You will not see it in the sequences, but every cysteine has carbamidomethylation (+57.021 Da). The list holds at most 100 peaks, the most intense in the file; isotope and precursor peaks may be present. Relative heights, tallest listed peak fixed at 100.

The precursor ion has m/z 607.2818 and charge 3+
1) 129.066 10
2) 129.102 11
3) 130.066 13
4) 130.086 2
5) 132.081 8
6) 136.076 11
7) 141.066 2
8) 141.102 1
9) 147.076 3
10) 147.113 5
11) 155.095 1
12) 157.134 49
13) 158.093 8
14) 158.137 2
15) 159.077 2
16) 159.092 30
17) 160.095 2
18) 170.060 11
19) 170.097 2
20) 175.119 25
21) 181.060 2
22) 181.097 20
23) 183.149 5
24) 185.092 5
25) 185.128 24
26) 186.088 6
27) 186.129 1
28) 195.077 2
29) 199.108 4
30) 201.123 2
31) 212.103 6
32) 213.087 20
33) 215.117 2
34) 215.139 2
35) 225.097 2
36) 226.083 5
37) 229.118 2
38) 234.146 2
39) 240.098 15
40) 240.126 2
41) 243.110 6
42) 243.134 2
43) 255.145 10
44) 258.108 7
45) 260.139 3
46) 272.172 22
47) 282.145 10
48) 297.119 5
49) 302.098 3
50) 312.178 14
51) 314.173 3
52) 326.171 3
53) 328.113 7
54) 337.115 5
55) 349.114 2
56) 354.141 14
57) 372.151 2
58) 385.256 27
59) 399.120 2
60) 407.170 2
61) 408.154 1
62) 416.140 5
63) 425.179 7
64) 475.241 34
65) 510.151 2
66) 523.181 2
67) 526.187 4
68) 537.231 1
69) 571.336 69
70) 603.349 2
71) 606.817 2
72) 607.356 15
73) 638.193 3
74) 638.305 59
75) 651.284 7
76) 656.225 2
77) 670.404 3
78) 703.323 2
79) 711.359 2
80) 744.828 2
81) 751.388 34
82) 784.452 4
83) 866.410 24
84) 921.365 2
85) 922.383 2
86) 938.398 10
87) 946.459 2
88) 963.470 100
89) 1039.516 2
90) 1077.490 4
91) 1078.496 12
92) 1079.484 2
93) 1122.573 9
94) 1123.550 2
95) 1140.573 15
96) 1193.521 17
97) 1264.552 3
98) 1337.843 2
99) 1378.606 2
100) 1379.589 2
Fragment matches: 175.119 (y1+); 312.178 (y2+); 475.241 (y3+); 638.305 (y4+); 751.388 (y5+); 866.410 (y6+); 963.470 (y7+); 1078.496 (y8+); 1193.521 (y9+); 1264.552 (y10+); 1378.606 (y11+); 185.128 (b2+); 314.173 (b3+); 158.093 (y1-NH3+); 744.828 (y12-H2O++); 157.134 (a2+); 185.092 (int(DP-CO)); 186.088 (int(NA)); 201.123 (int(DI-CO)); 213.087 (int(DP)); 215.139 (int(LE-CO)); 229.118 (int(DI)); 240.098 (int(EQ-H2O)); 243.110 (int(QN)); 243.134 (int(LE)); 258.108 (int(EQ)); 302.098 (int(ADD)); 326.171 (int(PDI)); 328.113 (int(DDP)); 354.141 (int(EQN-H2O)); 372.151 (int(EQN)); 416.140 (int(NADD)); 136.076 (Imm-Y); 158.137 (a2+ isotope)
Candidate: ALEQNADDPDIYYHR [0.99]
Modifications: none; Chemical formula: C79H114N22O28; Precursor mass error: +3.4 ppm; Backbone bonds with an ion: 13 of 14; Neutral mass: 1818.824 Da; Residues whose order the peaks leave open: A1-L2

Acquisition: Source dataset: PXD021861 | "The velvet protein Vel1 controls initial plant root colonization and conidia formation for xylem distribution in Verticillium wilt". Material from Verticillium dahliae JR2 was analysed. Conditions of this sample: strain: JR2; material: mycelium; medium: potato dextrose medium; time: 72 h growth; extract: GFP-Trap affinity pull-down. The protein sample was treated with trypsin for digestion. The mass spectrometer was Q Exactive HF. The peak lists were processed by MaxQuant, which moves fragments of known charge to their 1+ m/z.